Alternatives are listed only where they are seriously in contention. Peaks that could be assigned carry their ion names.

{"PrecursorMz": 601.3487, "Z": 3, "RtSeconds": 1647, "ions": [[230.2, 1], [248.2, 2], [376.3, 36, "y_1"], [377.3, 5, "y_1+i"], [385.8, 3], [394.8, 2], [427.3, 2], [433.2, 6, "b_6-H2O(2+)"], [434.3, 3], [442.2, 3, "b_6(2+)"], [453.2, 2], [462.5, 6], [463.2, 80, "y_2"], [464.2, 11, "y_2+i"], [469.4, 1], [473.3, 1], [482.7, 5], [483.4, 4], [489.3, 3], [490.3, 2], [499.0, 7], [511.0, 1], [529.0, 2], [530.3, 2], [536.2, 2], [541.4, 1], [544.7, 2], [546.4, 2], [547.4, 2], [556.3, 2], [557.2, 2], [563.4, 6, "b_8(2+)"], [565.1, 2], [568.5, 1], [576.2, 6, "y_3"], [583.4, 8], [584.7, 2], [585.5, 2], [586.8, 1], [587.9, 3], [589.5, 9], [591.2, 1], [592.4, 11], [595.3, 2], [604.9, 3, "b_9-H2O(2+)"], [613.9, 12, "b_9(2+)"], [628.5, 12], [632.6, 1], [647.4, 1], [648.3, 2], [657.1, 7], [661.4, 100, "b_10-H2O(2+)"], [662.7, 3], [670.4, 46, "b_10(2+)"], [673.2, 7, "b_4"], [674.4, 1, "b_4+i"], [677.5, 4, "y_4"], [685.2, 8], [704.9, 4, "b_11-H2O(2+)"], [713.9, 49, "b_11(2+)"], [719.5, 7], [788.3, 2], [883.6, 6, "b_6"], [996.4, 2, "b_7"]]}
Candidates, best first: {"(tmt)-DEQAPLLETISK(tmt)": 0.99}
Modified residues: a TMT 6/10/11-plex tag on the N-terminus and a TMT 6/10/11-plex tag on K12
Chemical formula: C74[13C]8H138N16[15N]2O26
Error: +0.2 ppm
Matched intensity: 72%
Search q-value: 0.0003
Species: Homo sapiens
Neutral mass: 1801.024 Da
Stretches of unproven order: D1-A4, P5-L6

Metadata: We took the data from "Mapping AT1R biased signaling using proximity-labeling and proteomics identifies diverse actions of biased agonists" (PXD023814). Sample origin: Homo sapiens. Conditions of this sample: material: cells (streptavidin-enriched proximity-labeled proteins); genotype: doxycycline-inducible AT1R-APEX overexpression; extract: biotin-streptavidin enrichment; method: TMT multiplexed labeling, Orbitrap. The digestion used trypsin. Fragmentation used: CID. The fragment scans are low resolution (about ±0.5 m/z).